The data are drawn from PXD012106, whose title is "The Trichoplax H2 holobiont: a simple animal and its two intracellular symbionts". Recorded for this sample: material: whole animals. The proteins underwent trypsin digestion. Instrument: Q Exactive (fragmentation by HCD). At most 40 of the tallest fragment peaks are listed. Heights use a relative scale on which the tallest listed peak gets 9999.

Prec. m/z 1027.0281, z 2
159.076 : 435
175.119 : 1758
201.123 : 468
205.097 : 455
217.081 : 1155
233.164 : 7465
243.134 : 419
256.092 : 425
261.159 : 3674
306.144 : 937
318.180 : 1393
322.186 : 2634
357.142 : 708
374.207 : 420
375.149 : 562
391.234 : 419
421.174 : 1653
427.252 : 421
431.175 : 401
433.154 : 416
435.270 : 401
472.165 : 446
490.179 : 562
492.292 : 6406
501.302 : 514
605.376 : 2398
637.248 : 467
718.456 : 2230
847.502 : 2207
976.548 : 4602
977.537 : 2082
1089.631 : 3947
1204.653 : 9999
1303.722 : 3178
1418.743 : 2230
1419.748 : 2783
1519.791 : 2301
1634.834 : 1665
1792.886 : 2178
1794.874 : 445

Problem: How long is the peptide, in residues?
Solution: 18 residues.

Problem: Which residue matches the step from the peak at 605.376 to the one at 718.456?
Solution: gap=113.080; residue=leucine or isoleucine (L/I); residue mass=113.084

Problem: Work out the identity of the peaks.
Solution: y1 = 175.12; y2 = 322.19; y3 = 435.27; y4 = 492.29; y5 = 605.38; y6 = 718.46; y7 = 847.50; y8 = 976.55; y9 = 1089.63; y10 = 1204.65; y11 = 1303.72; y12 = 1418.74; y13 = 1519.79; y14 = 1634.83; y16 = 1792.89; b2 = 261.16; b3 = 318.18; a2 = 233.16; int GT = 159.08; int FG = 205.10; int TD = 217.08; int IE = 243.13; int FGT = 306.14; int GTDT = 375.15; int FGTD = 421.17; int DTDV = 431.18; int TDTD = 433.15; y12+i = 1419.75

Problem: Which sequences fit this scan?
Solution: IFGTDTDVDIEELLGLFR (confident, 99%)

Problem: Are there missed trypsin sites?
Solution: It has none.

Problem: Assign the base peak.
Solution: m/z 1204.653 corresponds to y10, i.e. the last 10 residues (DIEELLGLFR), charge 1+.

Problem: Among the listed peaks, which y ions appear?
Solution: y1, y2, y3, y4, y5, y6, y7, y8, y9, y10, y11, y12, y13, y14 and y16.

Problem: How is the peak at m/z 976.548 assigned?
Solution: m/z 976.548 is identified as y8, representing the last 8 residues (EELLGLFR), charge 1+.